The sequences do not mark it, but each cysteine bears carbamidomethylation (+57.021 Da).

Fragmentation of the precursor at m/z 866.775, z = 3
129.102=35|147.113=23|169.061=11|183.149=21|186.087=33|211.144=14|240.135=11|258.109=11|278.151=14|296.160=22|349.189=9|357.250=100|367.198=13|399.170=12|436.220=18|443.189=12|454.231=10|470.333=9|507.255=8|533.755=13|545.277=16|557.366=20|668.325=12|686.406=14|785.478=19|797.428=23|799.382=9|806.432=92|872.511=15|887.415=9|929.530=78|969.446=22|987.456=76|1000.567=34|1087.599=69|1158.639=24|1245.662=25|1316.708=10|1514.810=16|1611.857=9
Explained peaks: 147.113 = y_1 +K; 357.250 = y_3 +PI; 470.333 = y_4 +L; 557.366 = y_5 +S; 686.406 = y_6 +E; 785.478 = y_7 +V; 872.511 = y_8 +S; 929.530 = y_9 +G; 1000.567 = y_10 +A; 1087.599 = y_11 +S; 1158.639 = y_12 +A; 1245.662 = y_13 +S; 1316.708 = y_14 +A; 1514.810 = y_16 +PT; 1611.857 = y_17 +P; 806.432 = y_17(2+); 186.087 = b_2 +GQ; 443.189 = b_4 +EQ; 799.382 = b_7 +KPM; 987.456 = b_9 +ST; 129.102 = y_1-H2O; 797.428 = y_17-H2O(2+); 169.061 = b_2-NH3; 969.446 = b_9-H2O; 533.755 = b_10-H2O(2+); 183.149 = internal-LP-CO; 211.144 = internal-LP; 258.109 = internal-QE; 278.151 = internal-TPP-H2O; 296.160 = internal-TPP; 367.198 = internal-PPTA; 454.231 = internal-PPTAS
Proposed sequence: GQEQKPMSTPPTASASAGSVESLPIK, near certain, 99%
PTMs: none
Monoisotopic mass: 2597.3007 Da
Explained intensity: 90%
Bond coverage: 18 of 25
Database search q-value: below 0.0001
Neutral mass: 2597.303 Da

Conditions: Source organism: Trichoplusia ni. Cleaved with trypsin. Spectra from Orbitrap Exploris 480, fragmentation method HCD.